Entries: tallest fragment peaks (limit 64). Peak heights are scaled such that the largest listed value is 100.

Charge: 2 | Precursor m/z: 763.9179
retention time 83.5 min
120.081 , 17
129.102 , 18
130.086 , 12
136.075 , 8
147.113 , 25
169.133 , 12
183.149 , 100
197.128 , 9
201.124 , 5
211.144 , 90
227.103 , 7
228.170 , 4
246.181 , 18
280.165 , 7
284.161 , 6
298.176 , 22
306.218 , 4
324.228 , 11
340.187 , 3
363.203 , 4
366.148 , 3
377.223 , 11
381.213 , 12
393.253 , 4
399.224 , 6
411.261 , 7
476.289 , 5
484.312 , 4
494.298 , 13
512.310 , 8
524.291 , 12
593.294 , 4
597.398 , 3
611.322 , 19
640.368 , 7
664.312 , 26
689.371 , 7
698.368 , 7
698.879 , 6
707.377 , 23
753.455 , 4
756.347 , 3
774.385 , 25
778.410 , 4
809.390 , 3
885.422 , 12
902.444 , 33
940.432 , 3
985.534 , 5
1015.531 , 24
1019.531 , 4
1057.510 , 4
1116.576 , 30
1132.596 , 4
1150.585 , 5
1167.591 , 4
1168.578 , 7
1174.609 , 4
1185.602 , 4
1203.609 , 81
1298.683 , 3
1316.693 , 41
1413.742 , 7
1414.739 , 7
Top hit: LPLSTIQYSFMVK (99%)
Mods: none
Calculated mass: 1525.8214 Da
Explained intensity: 84%
Cleavages seen: 12 of 12
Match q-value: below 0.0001
Measured neutral mass: 1525.821 Da
Residues whose order the peaks leave open: none
Matched peaks: 120.081 imm. F | 129.102 y1-H2O+ | 130.086 y1-NH3+ | 136.075 imm. Y | 147.113 y1+ | 183.149 a2+ | 201.124 LS internal | 211.144 b2+ | 228.170 y2-H2O+ | 246.181 y2+ | 280.165 PLS-H2O internal | 298.176 PLS internal | 306.218 b3-H2O+ | 324.228 b3+ | 366.148 SFM internal | 377.223 y3+ | 393.253 b4-H2O+ | 399.224 PLST internal | 411.261 b4+ | 484.312 a5+ | 494.298 b5-H2O+ | 512.310 b5+ | 524.291 y4+ | 611.322 y5+ | 640.368 PLSTIQ internal | 698.368 y12-H2O++ | 707.377 y12++ | 753.455 b7+ | 774.385 y6+ | 885.422 y7-NH3+ | 902.444 y7+ | 985.534 b9-H2O+ | 1015.531 y8+ | 1116.576 y9+ | 1132.596 b10-H2O+ | 1185.602 y10-H2O+ | 1203.609 y10+ | 1298.683 y11-H2O+ | 1316.693 y11+ | 1413.742 y12+ | 1414.739 y12+ iso1

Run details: The biological source of the sample is Dicentrarchus labrax. Recorded for this sample: material: blood serum. Digestion: trypsin. The measurements were made on Orbitrap Exploris 480.